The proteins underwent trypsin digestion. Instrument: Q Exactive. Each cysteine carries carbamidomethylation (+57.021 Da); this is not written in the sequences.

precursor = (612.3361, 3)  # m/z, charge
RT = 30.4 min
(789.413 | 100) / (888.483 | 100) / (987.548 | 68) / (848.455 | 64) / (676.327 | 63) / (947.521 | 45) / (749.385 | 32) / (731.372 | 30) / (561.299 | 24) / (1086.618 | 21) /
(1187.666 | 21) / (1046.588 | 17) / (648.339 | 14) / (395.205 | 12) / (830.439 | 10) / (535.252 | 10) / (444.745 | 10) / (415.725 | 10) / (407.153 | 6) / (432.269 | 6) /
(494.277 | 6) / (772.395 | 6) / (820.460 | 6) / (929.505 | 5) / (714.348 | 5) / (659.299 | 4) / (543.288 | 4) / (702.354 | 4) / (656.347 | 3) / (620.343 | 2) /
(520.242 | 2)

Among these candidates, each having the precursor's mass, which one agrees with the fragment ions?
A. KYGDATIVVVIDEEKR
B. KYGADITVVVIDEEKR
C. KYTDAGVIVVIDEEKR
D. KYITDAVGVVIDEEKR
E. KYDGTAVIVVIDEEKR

Answer: B

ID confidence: very high, 99%
Fragment assignments: y6^2+ = 395.205, b8-H2O^2+ = 415.725, y7^2+ = 444.745, y8^2+ = 494.277, b5 = 535.252, y4-H2O = 543.288, y4 = 561.299, a6 = 620.343, b6 = 648.339, y5-NH3 = 659.299, y5 = 676.327, b7-H2O = 731.372, b7 = 749.385, y6 = 789.413, a8 = 820.460, b8-H2O = 830.439, b8 = 848.455, y7 = 888.483, b9-H2O = 929.505, b9 = 947.521, y8 = 987.548, b10 = 1046.588, y9 = 1086.618, y10 = 1187.666